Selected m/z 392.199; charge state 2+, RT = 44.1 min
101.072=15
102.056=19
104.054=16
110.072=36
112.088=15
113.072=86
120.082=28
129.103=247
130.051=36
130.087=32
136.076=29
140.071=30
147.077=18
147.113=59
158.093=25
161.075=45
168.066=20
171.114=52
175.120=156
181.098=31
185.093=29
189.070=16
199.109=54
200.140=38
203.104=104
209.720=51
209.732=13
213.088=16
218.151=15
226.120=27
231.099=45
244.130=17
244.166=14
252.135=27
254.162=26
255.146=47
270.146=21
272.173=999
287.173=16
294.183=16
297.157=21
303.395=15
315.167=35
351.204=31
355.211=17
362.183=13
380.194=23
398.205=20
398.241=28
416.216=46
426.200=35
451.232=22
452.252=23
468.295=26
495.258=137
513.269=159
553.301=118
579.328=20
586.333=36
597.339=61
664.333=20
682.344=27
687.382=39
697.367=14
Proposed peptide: TETTGFK
Estimated probability: 90%
Monoisotopic mass: 782.3810 Da | Cleavages seen: 6 of 6
Ions assigned:
ion	m/z
imm. E	102.06
imm. F	120.08
y1-H2O	129.10
y1-NH3	130.09
y1	147.11
a2	203.10
b2-H2O	213.09
b2	231.10
y2	294.18
y3	351.20
y4	452.25
y5	553.30
y6-H2O	664.33
y6	682.34

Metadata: The sample analysed here came from Drosophila melanogaster. Proteolysis: trypsin. Spectra were acquired by HCD fragmentation.